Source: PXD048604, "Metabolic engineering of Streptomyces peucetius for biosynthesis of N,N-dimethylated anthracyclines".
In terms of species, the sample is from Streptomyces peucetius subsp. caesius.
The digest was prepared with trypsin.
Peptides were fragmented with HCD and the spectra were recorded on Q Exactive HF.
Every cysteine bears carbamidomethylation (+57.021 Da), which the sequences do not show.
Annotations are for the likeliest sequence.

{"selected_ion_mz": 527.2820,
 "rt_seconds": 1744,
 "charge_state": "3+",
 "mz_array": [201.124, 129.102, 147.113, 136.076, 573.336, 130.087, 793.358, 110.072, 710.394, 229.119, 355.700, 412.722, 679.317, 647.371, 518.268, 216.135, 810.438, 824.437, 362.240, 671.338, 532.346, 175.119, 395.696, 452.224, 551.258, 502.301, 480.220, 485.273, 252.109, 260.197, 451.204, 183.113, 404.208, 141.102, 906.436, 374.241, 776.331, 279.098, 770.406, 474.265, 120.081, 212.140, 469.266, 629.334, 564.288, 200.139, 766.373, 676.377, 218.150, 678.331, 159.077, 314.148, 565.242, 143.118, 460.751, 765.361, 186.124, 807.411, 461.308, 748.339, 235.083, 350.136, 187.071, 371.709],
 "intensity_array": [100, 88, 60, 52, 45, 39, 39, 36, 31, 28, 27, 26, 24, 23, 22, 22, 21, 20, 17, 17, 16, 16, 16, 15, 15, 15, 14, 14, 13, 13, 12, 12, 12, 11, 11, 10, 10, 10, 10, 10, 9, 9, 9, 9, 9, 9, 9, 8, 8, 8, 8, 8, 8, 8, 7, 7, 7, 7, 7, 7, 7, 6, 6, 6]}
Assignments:
mz,ion
147.11,y1
362.24,y3
461.31,y4
532.35,y5
647.37,y6
810.44,y7
485.27,b5
671.34,b7
770.41,b8
129.10,y1-H2O
130.09,y1-NH3
141.10,b3-H2O 2+
143.12,a2
350.14,int. YDA
136.08,imm Y
ID: LGKDAEGVYDAVSKK
Est. probability: 99%
Molecular formula: C69H114N18O24
Monoisotopic mass: 1578.8253 Da
Share of listed intensity explained: 33%
Bonds covered: 8 of 14